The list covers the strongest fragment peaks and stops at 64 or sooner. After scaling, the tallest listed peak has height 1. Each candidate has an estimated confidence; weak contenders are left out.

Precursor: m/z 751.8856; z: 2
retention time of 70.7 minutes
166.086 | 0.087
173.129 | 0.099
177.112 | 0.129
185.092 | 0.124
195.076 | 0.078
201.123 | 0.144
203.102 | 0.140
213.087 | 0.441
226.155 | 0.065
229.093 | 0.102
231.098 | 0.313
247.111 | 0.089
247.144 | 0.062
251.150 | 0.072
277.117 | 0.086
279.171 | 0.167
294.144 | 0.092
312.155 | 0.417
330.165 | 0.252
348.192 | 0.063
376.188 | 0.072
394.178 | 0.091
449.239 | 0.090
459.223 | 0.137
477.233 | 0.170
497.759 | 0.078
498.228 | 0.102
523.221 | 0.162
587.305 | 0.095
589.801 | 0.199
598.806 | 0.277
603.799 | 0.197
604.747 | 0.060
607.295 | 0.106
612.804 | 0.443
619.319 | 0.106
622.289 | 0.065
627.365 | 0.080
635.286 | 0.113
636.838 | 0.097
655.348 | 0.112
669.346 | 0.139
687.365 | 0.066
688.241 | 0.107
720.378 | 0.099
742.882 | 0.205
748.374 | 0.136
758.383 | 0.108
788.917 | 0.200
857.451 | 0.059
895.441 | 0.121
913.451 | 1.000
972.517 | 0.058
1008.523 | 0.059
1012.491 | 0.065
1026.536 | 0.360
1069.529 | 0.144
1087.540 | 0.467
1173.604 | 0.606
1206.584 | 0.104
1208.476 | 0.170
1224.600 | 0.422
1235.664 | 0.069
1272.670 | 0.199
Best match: ETVFLPREDHLF
Reliability: almost certain
Mods: none; Precursor error: +0.1 ppm; Share of listed intensity explained: 72%; From protein: HLA class II histocompatibility antigen, DR alpha chain (HLA-DRA, P01903); Location: 159-170; Organism: Homo sapiens; Neutral mass: 1501.757 Da; Stretches of unproven order: E1-T2, R7-E8
Annotation:
166.086 y1
173.129 int. TV-CO
201.123 int. TV
203.102 a2
213.087 b2-H2O
231.098 b2
247.144 int. VF
251.150 int. HL
279.171 y2
312.155 b3-H2O
330.165 b3
348.192 int. TVF
449.239 a4
459.223 b4-H2O
477.233 b4
498.228 int. PRED
587.305 y9++
603.799 b10-H2O++
612.804 b10++
635.286 int. PREDH
636.838 y10++
669.346 b11++
687.365 b6
742.882 parent-H2O++
748.374 int. PREDHL
895.441 y7-H2O
913.451 y7
972.517 b8
1008.523 y8-H2O
1026.536 y8
1069.529 b9-H2O
1087.540 b9
1173.604 y9
1206.584 b10-H2O
1224.600 b10
1272.670 y10

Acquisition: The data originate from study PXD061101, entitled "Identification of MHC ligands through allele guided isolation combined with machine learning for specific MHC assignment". The sample was obtained from Homo sapiens. Sample details: strain: LP-1; material: cell line MHC class I immunopeptides; extract: 35% acetonitrile C18 elution. Data were acquired on peptides that had not been treated with a protease. Tandem mass spectra were obtained on Q Exactive by means of HCD fragmentation.